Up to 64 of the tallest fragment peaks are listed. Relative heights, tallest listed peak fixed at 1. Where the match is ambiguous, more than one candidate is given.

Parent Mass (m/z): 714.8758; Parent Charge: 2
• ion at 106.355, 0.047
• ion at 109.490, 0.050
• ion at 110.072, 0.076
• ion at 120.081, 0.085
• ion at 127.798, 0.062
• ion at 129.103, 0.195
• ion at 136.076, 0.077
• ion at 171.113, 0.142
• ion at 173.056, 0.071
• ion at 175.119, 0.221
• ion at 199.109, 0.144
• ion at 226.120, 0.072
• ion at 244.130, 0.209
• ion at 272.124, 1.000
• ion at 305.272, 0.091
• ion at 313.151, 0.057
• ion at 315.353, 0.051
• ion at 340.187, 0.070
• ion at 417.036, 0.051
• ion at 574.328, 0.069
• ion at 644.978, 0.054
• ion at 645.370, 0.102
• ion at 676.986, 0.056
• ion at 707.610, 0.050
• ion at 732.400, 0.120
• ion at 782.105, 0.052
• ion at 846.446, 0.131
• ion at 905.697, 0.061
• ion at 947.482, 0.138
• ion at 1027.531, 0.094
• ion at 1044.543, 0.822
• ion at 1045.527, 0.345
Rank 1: GDVLPTNSALSAQR
Certainty: 99%
PTMs: none
Theoretical neutral mass: 1427.7369 Da
Mass error: +0.1 ppm
From protein: ADP/GDP-polyphosphate phosphotransferase (ppk2, Q0KCB8)
Organism: Cupriavidus necator
Residues the ladder does not order: G1-D2, L10-Q13
Ions assigned: 171.113 = int PT-CO; 173.056 = b2+; 175.119 = y1+; 199.109 = int PT; 244.130 = a3+; 272.124 = b3+; 313.151 = int PTN; 574.328 = y5+; 645.370 = y6+; 732.400 = y7+; 846.446 = y8+; 947.482 = y9+; 1044.543 = y10+

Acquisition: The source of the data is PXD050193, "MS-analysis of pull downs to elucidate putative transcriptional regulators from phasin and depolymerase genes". Organism of origin: Cupriavidus necator H16. Sample details: strain: Re2058/pCB113 (derived from H16); material: promoter pull-down eluate from crude protein extract; medium: mineral salts medium with canola oil and urea; treatment: promoter DNA pull-down. Digest: trypsin. Instrument = Q Exactive HF. Processing: isotope clusters collapsed and converted to charge 1; other peaks left as measured.